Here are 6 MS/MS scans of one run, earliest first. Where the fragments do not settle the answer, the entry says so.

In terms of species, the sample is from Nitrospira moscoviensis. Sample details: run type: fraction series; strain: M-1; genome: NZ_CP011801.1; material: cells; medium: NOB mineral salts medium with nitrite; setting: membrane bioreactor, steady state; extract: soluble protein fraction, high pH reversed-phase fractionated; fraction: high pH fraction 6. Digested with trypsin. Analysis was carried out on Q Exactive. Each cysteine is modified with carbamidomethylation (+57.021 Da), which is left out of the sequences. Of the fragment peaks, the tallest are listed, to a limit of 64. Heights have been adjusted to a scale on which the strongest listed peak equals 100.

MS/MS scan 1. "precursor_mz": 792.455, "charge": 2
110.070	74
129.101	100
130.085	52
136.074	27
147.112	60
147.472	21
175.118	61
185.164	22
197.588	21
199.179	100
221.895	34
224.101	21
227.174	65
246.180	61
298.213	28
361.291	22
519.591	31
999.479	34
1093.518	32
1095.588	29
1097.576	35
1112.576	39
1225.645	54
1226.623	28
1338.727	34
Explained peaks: y1 +K 147.112, y2 +V 246.180, b2 +II 227.174, b3 +A 298.213, b11 1225.645, b12 +L 1338.727, y1-H2O 129.101, y1-NH3 130.085, a2 199.179
Hits:
* IIAATNRDLEQLVK: 90%
Source protein: Acetoacetate metabolism regulatory protein AtoC (atoC, A0A0K2G9H9); Location: 280-293; Neutral mass: 1582.895 Da

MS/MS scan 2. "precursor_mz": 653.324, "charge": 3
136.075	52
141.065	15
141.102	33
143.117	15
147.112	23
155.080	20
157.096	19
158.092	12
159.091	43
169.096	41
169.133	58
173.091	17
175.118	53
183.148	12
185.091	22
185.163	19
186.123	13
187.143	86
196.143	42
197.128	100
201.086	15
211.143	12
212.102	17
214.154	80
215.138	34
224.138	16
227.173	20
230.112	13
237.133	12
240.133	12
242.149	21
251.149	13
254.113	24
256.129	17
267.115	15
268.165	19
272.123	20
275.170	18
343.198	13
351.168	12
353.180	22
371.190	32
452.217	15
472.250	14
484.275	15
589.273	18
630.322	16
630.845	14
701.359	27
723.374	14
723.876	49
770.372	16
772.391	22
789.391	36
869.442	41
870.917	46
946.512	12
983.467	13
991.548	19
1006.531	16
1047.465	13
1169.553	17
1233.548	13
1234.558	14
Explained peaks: y1 +K 147.112, y3 +M(+15.99)G 351.168, y4 +T 452.217, y5 +H 589.273, y7 +TV 789.391, y9 +EE 1047.465, y10 +W 1233.548, b2 +QL 242.149, y2-H2O 186.123, y10-CH4SO 1169.553, b2-H2O 224.138, a2 214.154, immonium W 159.091, y10 iso1 1234.558
Hits:
* QLPSSVLWEETVHTM(+15.99)GK: 99%
Source protein: Malonyl CoA-acyl carrier protein transacylase (fabD, A0A0K2G8B4); Location: 250-266; Neutral mass: 1956.950 Da

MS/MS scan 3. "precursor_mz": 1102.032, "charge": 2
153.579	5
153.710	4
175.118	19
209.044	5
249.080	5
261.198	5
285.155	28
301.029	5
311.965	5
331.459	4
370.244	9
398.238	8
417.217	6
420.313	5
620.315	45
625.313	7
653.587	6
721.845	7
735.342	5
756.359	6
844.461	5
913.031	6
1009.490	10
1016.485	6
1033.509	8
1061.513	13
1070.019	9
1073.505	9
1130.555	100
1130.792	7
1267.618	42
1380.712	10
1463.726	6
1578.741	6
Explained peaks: y1 +R 175.118, y5 620.315, y6 +D 735.342, y9 +NAL 1033.509, y10 +P 1130.555, y11 +H 1267.618, y12 +I 1380.712, b3 +VAN 285.155, b4 +L 398.238, b9 1073.505, y9-NH3 1016.485, y11-H2O^2 625.313, a4 370.244
Hits:
* VANLYDM(+15.99)IHPNALDNMTVR: 99%
Source protein: Peroxiredoxin (bcp3, A0A0K2GCR5); Location: 104-122; Neutral mass: 2202.049 Da

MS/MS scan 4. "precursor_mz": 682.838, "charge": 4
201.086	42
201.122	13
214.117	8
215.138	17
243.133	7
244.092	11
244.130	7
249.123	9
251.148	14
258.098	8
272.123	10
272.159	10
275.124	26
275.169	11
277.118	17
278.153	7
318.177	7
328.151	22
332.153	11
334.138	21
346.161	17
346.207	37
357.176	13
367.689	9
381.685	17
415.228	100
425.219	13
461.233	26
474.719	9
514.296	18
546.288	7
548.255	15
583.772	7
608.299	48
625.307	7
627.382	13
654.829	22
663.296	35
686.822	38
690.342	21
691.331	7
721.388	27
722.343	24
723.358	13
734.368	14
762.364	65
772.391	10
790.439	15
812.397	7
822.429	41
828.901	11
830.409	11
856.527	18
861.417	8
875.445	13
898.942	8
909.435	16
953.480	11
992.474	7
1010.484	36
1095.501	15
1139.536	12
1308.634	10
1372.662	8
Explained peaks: y2 +MK 278.153, y3 +F 425.219, y11 1372.662, y11^2 686.822, y12^2 +A 722.343, y14^2 +NV 828.901, b2 +AE 201.086, b3 +A 272.123, b9 830.409, b24^3 861.417, y11-CH4SO^2 654.829, y12-CH4SO^2 690.342, a3 244.130
Hits:
* AEASSISLALENVAPPRPM(+15.99)THDFMK: 90%
Source protein: BFN domain-containing protein (NITMOv2_1764, A0A0K2GBD7); Location: 39-63; Neutral mass: 2727.323 Da
Looks chimeric with: HHAPYGVFEGMTIFDAGAK (3+), giving b2 275.124, y3 275.169, b3 346.161, y4 346.207, y5 461.233, y6 608.299, b6 663.296, y7 721.388, b7 762.364, y8 822.429, b8 909.435, b10 1095.501, y11 1139.536

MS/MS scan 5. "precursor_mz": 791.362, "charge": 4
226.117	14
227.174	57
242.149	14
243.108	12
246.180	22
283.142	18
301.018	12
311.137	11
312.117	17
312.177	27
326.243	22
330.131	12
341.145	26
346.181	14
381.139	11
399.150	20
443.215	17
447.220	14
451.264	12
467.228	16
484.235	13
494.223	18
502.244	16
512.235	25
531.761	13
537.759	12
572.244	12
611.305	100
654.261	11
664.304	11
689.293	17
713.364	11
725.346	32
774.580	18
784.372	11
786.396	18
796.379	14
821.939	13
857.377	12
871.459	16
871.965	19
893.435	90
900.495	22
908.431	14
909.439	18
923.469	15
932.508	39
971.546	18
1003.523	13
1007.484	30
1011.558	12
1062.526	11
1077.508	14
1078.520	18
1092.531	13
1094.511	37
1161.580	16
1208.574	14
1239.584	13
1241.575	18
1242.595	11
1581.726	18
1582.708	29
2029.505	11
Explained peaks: y2 +HR 312.177, y3 +M 443.215, y5 +PA 611.305, y6 +N 725.346, y7 +A 796.379, y8 +P 893.435, y8^2 447.220, y9 +N 1007.484, y10 +S 1094.511, y11 +F 1241.575, b3 +EAE 330.131, b14 1581.726, b3-H2O 312.117, b4-H2O 399.150, b5-H2O 512.235, internal PDQ 341.145
Hits:
* EAESILAQNPSYFMPDQFSNPANPAMHR: 90%
Source protein: cysteine synthase (cysK, A0A0K2GDY0); Location: 130-157; Neutral mass: 3161.419 Da

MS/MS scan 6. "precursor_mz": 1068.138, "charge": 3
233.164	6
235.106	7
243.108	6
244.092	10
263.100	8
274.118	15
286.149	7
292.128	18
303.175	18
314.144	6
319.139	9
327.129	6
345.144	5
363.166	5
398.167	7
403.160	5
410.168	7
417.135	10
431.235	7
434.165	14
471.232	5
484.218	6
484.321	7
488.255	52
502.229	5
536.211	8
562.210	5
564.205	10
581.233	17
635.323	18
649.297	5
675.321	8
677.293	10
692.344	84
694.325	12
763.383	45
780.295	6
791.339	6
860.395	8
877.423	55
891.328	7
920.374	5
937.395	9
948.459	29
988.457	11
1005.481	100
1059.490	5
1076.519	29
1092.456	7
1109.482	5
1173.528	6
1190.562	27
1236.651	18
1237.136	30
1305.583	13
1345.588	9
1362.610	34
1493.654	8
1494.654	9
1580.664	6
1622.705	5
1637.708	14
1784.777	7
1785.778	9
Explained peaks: nothing assigned
Hits: unknown
Neutral mass: 3201.392 Da